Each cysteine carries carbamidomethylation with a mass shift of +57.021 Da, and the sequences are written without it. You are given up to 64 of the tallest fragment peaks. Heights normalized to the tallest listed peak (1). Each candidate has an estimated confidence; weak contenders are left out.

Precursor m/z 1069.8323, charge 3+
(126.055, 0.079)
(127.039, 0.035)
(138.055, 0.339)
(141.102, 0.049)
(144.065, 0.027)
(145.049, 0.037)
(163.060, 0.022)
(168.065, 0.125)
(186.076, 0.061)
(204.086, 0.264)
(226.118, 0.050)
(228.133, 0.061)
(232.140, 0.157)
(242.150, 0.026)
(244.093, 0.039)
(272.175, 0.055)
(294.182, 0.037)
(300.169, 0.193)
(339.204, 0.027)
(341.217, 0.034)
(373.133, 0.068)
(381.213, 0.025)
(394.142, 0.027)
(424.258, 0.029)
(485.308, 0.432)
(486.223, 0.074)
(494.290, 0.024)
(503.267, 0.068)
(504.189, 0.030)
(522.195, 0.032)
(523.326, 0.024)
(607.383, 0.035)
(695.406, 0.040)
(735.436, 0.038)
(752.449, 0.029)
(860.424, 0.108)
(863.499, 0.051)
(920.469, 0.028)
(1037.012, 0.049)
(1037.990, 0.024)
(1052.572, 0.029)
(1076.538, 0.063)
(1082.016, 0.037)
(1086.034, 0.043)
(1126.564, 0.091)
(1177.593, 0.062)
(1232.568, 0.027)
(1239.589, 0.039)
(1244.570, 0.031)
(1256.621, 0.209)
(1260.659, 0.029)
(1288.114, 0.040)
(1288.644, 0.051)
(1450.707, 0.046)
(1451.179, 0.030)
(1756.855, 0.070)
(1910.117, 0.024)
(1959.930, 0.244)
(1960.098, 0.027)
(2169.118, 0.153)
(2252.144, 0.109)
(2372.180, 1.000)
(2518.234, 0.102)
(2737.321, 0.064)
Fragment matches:
232.140 → y2 +GR
503.267 → y4 +RD
860.424 → y7 +LED
1232.568 → y10 +WAD
1756.855 → y15
300.169 → b2 +LW
272.175 → a2
138.055 → HexNAc fragment oxonium
144.065 → HexNAc fragment oxonium
168.065 → HexNAc-2H2O oxonium
186.076 → HexNAc-H2O oxonium
204.086 → HexNAc oxonium
2169.118 → Y0
2372.180 → Y1
2518.234 → Y1+Fuc
2737.321 → Y3
228.133 → int. NL
Leading candidate: LWLPVN[+1038.3751]LTWADLEDRDGR 90%
Molecular formula: C138H215N29O58
Calculated mass: 3206.4766 Da
Matched intensity: 52%
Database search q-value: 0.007
Order taken from the database: L1-W2, P4-T8, W9-D11, L12-D14, R15-D16, G17-R18

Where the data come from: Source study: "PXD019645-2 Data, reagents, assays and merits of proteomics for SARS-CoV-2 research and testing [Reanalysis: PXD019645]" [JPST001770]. Protease for the digest: trypsin. Instrument: Orbitrap Fusion Lumos.